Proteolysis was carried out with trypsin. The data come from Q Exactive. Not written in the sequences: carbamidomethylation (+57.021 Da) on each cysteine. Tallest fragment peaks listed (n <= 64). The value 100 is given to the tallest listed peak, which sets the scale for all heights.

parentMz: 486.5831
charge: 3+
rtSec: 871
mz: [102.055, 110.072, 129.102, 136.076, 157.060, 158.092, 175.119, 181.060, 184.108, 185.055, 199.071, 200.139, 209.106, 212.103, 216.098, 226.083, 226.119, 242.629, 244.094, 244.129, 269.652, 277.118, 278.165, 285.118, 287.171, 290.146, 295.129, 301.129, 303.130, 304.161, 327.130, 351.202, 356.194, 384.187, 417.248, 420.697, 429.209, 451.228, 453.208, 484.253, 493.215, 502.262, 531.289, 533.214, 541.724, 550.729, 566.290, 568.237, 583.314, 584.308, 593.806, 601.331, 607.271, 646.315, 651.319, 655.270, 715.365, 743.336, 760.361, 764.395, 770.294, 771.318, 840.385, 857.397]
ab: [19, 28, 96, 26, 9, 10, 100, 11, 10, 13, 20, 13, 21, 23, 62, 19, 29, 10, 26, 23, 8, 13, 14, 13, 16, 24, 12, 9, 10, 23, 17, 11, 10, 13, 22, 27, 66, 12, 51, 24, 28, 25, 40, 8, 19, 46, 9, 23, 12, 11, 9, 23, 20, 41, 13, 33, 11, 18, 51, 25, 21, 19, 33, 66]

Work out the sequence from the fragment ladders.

Precursor m/z = 486.5831, charge = 3+, neutral mass = 1456.727 Da.

From a start of water plus a proton (19.018), the y ions read from the C-terminal end:
y1 175.119: +156.101 = R
y2 304.161: +129.042 = E
y3 417.248: +113.087 = L/I
y4 531.289: +114.041 = N
y5 646.315: +115.026 = D
y6 760.361: +114.046 = N
Interval from the last y ion to the full peptide (MH+): 697.37 = a gap, not read here

Reading from the N-terminal end, the b series starts at a proton (1.007):
b2 200.139: +199.132 = a mass that would fit A + K
b3 287.171: +87.032 = S
b5 502.262: +215.091 = a mass that would fit N + T, or Q + S
b6 601.331: +99.069 = V

Between the cleavages of b 601.331 and y 760.361, by the precursor mass: 97.05 = P

Sequence with mass gaps: (199.132 Da)S(215.091 Da)VPNDNLER. Mass does not tell L from I, so L stands for either.

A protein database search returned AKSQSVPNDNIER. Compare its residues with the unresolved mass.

- AK: calculated 199.132, observed 199.132
- QS: calculated 215.091, observed 215.091
Total: 1456.727 Da calculated, 1456.727 Da from the precursor.

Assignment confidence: confident
Fragment ions:
102.055,immonium E
158.092,y1-17
175.119,y1
184.108,PN-28 internal
200.139,b2
212.103,PN internal
216.098,SQ internal
242.629,b5-18(2+)
285.118,SQS-18 internal
287.171,b3
303.130,SQS internal
304.161,y2
327.130,PND internal
417.248,y3
420.697,y7-17(2+)
429.209,y7(2+)
484.253,b5-18
502.262,b5
531.289,y4
583.314,b6-18
584.308,b6-17
601.331,b6
646.315,y5
743.336,y6-17
760.361,y6
840.385,y7-17
Likely also present: NEIDKSDSDYDR (3+), giving b2 244.094, y2 290.146, y3 453.208, y4 568.237, y5 655.270, y6 770.294